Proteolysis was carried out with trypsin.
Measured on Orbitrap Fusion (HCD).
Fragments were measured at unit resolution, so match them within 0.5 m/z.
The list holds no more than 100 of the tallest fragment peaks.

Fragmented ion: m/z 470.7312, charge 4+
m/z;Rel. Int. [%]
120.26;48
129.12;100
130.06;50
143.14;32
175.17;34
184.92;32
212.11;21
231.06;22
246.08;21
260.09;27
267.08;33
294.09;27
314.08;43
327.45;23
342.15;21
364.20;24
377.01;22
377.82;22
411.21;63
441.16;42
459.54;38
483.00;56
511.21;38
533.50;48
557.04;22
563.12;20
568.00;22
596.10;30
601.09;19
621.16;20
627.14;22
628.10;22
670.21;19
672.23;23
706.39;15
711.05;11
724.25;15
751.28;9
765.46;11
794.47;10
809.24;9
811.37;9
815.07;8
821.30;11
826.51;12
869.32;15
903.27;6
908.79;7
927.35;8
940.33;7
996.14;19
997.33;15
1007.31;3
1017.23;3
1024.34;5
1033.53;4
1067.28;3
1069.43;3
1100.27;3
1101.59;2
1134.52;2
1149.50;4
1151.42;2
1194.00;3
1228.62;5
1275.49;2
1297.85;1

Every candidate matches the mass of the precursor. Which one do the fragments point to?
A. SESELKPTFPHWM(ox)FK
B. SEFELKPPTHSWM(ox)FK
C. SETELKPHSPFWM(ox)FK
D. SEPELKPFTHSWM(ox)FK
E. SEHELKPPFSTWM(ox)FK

Choose E, SEHELKPPFSTWM(ox)FK.

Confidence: very high
Annotated peaks: y2 294.09, y4++ 314.08, b7++ 411.21, y3 441.16, b8++ 459.54, b4 483.00, b9++ 533.50, b5 596.10, y4 627.14, b6 724.25, b7 821.30, b10-H2O 1134.52